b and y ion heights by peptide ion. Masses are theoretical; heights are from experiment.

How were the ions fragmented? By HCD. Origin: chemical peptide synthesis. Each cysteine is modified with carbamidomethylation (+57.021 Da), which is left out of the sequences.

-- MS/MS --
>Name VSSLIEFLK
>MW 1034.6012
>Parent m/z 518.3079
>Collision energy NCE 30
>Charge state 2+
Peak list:
147.113	11 = y1
187.108	34 = b2
260.197	11 = y2
407.265	16 = y3
536.308	25 = y4
649.392	44 = y5
762.476	22 = y6
849.508	100 = y7
936.540	100 = y8

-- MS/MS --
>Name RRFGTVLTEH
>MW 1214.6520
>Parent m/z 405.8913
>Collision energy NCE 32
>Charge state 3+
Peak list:
156.077	100 = y1
157.108	3 = b2++
285.119	4 = y2
309.677	5 = b5++
359.211	14 = b6++
386.167	6 = y3
415.753	20 = b7++
466.277	21 = b8++
499.251	7 = y4
517.299	26 = b4
530.799	41 = b9++
598.320	1 = y5
717.415	4 = b6
830.500	2 = b7

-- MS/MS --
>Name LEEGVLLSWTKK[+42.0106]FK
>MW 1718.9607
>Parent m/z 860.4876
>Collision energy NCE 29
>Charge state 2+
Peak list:
147.113	12 = y1
243.134	59 = b2
294.181	19 = y2
372.177	14 = b3
429.198	25 = b4
464.287	30 = y3
528.266	35 = b5
540.316	4 = y8++
592.382	21 = y4
596.858	13 = y9++
641.350	25 = b6
646.392	5 = y10++
674.903	23 = y11++
693.429	29 = y5
739.424	43 = y12++
754.435	12 = b7
803.946	12 = y13++
879.509	37 = y6
966.541	100 = y7
1079.625	76 = y8
1192.709	80 = y9
1291.777	4 = y10
1348.799	16 = y11
1426.794	3 = b12
1477.841	13 = y12

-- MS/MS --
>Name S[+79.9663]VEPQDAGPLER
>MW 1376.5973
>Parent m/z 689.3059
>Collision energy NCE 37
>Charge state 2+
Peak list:
175.119	20 = y1
267.074	10 = b2
304.162	6 = y2
396.117	7 = b3
417.246	2 = y3
443.225	2 = y8++
491.751	38 = y9++
514.298	17 = y4
571.320	45 = y5
642.357	69 = y6
757.384	67 = y7
885.442	28 = y8
982.495	100 = y9
1111.538	4 = y10

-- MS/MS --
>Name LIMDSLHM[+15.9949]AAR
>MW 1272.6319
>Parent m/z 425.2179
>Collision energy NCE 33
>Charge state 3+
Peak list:
175.119	68 = y1
227.175	47 = b2
246.156	18 = y2
301.147	88 = y5++
317.193	58 = y3
357.689	23 = y6++
401.205	51 = y7++
458.719	56 = y8++
464.229	63 = y4
479.230	4 = b8++
524.239	96 = y9++
580.781	16 = y10++
601.287	100 = y5
714.372	14 = y6
801.404	26 = y7
916.431	42 = y8
1047.471	7 = y9

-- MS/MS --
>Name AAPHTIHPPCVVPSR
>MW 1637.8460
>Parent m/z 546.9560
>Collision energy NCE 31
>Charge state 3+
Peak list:
143.081	10 = b2
175.119	5 = y1
359.204	7 = y3
377.193	1 = b4
407.716	16 = y7++
456.242	100 = y8++
458.272	5 = y4
524.771	9 = y9++
557.341	3 = y5
591.325	3 = b6
631.837	25 = y11++
700.367	22 = y12++
717.371	5 = y6
728.384	8 = b7
748.893	18 = y13++
814.424	17 = y7
911.477	28 = y8
1048.536	4 = y9

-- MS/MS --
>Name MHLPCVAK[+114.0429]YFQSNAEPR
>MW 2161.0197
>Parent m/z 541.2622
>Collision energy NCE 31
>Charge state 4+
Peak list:
136.589	2 = y2++
175.119	12 = y1
236.629	2 = y4++
269.107	36 = b2
272.172	100 = y2
293.651	2 = y5++
320.141	14 = b5++
369.675	4 = b6++
382.191	82 = b3
401.214	25 = y3
405.193	4 = b7++
472.251	55 = y4
479.243	4 = b4
526.262	7 = b8++
586.294	46 = y5
607.794	9 = b9++
639.274	60 = b5
673.326	66 = y6
677.331	25 = y10++
681.328	13 = b10++
712.849	8 = y11++
738.343	30 = b6
762.384	4 = y12++
801.385	15 = y7
809.380	16 = b7
948.453	16 = y8
1051.518	4 = b8
1111.517	17 = y9